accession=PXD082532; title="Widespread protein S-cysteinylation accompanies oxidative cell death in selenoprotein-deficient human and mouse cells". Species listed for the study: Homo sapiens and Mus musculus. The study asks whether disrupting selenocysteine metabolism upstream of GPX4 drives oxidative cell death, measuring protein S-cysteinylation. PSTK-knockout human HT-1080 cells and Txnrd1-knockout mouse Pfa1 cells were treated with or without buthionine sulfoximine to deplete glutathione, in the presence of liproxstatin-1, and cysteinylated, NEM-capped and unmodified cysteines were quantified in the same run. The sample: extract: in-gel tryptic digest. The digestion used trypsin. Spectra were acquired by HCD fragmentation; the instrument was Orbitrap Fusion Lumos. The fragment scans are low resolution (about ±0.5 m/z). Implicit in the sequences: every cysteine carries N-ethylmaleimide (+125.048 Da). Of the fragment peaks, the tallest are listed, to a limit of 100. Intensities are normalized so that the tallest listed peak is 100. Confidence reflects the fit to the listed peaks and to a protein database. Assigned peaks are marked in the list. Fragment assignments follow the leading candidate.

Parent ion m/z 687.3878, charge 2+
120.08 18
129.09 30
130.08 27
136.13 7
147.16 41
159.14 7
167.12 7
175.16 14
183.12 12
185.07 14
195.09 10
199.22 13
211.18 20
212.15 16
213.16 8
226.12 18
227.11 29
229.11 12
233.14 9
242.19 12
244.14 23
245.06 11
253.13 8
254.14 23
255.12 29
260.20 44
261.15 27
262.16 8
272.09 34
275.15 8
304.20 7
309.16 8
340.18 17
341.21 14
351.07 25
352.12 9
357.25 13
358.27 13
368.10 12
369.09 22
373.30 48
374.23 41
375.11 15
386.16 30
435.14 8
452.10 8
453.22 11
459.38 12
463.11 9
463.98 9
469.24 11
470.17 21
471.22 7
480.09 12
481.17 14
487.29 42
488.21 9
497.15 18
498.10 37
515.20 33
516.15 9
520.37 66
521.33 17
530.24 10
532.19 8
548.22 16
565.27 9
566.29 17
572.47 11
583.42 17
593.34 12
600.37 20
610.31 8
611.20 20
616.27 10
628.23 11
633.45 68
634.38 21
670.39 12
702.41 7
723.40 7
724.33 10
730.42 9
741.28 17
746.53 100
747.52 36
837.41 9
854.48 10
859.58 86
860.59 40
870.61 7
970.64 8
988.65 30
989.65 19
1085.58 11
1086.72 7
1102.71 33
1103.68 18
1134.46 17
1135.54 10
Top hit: no confident match
Observed mass: 1372.761 Da